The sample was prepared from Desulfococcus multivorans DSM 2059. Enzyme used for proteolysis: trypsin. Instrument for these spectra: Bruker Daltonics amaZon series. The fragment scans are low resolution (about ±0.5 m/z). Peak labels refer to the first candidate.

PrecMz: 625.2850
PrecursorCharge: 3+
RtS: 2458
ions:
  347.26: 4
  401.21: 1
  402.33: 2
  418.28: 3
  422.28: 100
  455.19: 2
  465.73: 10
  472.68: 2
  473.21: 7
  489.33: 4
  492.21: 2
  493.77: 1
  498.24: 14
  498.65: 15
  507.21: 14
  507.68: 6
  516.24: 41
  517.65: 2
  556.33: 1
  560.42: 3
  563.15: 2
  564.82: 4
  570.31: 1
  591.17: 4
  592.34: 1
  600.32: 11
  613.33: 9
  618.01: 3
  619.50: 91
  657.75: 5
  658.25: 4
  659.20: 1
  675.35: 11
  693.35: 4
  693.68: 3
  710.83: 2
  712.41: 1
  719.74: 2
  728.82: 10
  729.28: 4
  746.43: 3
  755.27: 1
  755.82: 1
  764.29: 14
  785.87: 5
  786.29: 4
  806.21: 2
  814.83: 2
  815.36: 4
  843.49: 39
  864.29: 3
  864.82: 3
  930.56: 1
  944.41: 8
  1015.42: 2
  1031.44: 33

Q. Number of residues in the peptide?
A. It has 19 residues.

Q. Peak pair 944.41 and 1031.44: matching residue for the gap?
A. Measured gap 87.03 versus residue mass 87.03: a match to serine (S).

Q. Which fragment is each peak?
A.
y3: 347.26
y4: 418.28
y5: 489.33
y6: 560.42
y7: 675.35
y8: 746.43
y9++: 422.28
y10++: 465.73
y16++: 785.87
b9: 944.41
b9++: 472.68
b10: 1031.44
b10++: 516.24
b11++: 564.82
b12++: 600.32
b13++: 657.75
b14++: 693.35
b16++: 764.29
b5-NH3: 498.24
b10-H2O++: 507.21
y9 or y17++: 843.49
parent-H2O+++: 619.50

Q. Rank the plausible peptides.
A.
#1 STDPNDKDASPADAAATVK | firm

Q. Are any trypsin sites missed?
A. Missed after K7; count 1.

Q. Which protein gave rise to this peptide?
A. CO dehydrogenase/acetyl-CoA synthase delta subunit, TIM barrel (dsmv_0558, S7UU38), residues 98 to 116.